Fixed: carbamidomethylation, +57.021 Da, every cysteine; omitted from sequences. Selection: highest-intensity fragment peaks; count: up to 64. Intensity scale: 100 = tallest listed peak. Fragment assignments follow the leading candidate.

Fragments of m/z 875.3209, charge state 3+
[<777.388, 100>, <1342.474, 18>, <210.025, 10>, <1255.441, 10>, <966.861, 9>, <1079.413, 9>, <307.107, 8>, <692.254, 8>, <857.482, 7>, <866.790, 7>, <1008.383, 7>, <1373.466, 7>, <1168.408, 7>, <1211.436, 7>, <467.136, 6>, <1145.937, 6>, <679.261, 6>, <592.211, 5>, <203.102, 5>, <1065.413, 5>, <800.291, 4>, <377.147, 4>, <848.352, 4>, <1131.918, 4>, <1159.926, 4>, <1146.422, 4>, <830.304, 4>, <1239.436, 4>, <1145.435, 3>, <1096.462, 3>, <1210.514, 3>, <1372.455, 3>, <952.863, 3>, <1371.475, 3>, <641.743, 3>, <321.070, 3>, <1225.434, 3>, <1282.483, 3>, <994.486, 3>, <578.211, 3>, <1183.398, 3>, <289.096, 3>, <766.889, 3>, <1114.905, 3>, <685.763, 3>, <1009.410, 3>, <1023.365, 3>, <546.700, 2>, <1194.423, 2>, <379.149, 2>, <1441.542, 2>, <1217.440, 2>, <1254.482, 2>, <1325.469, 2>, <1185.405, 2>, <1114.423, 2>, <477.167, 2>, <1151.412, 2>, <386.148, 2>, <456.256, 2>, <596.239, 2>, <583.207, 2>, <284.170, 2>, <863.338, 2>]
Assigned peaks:
- y10, 1342.474
- y9, 1255.441
- b15++, 966.861
- b17++, 1079.413
- y2, 307.107
- y5, 692.254
- y7, 1008.383
- y8, 1168.408
- y18++, 1211.436
- y3, 467.136
- b5, 679.261
- b9++, 592.211
- b2, 203.102
- b13-NH3++, 800.291
- y6, 848.352
- b19++, 1239.436
- b10++, 641.743
- b10, 1282.483
- b9, 1183.398
- y2-H2O, 289.096
- b8, 1023.365
- y11, 1441.542
- a10, 1254.482
- y10-NH3, 1325.469
- int CCR, 477.167
- int PQC, 386.148
- b9-H2O++, 583.207
- b7, 863.338
Call: TTCCRPSCCVSSCCRPQCCQ
Conf.: 0.99
Theoretical neutral mass: 2622.9405 Da
Error: +0.1 ppm
Matched intensity: 39%
Backbone bonds with an ion: 14 of 19
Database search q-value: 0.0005
Neutral mass: 2622.941 Da
Specificity: one end was not made by the enzyme
Order not shown by the fragments: C3-R5, P6-S7, P16-Q17

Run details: The study's record names Homo sapiens and Mus musculus. Proteolysis was carried out with trypsin. The instrument used was Q Exactive.